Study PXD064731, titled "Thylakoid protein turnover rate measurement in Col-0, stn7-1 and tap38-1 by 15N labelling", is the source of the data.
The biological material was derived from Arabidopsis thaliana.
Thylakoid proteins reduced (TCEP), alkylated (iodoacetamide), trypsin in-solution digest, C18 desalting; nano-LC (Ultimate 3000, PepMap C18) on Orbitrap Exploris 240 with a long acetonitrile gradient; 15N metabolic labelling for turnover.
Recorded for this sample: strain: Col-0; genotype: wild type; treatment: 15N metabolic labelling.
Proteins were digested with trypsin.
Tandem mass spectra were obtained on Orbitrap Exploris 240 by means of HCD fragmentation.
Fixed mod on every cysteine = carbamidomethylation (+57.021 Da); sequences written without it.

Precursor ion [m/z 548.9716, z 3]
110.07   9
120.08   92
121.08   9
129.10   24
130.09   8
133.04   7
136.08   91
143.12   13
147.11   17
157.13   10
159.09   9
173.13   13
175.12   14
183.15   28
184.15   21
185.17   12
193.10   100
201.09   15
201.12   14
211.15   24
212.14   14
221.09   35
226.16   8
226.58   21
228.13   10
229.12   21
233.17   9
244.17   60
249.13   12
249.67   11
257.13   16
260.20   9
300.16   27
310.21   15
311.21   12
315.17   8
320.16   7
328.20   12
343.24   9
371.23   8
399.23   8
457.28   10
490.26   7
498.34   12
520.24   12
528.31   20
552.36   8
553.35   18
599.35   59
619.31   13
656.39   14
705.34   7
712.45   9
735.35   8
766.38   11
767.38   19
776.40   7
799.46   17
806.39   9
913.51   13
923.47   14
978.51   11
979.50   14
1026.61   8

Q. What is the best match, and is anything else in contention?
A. GYVEAVLNSLAANVPK (prob. 0.99)

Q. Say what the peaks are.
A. {"129.10": "y1-H2O+", "130.09": "y1-NH3+", "136.08": "imm Y", "147.11": "y1+", "173.13": "internal-SL-CO", "193.10": "a2+", "201.09": "internal-EA", "201.12": "internal-SL", "221.09": "b2+", "226.16": "y2-H2O+", "228.13": "internal-LN", "229.12": "internal-VE", "244.17": "y2+", "257.13": "internal-AAN", "300.16": "internal-VEA", "315.17": "internal-LNS", "320.16": "b3+", "343.24": "y3+", "399.23": "internal-VEAV", "457.28": "y4+", "520.24": "b5+", "528.31": "y5+", "599.35": "y6+", "619.31": "b6+", "799.46": "y8+", "913.51": "y9+", "1026.61": "y10+"}

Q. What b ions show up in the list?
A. b2, b3, b5 and b6.

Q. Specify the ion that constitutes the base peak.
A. That peak, m/z 193.10, is a2+: the first 2 residues (GY), charge 1+, minus CO.

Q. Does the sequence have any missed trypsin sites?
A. No, none.

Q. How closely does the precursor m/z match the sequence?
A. Error +2.9 ppm vs. calculated m/z 548.9700.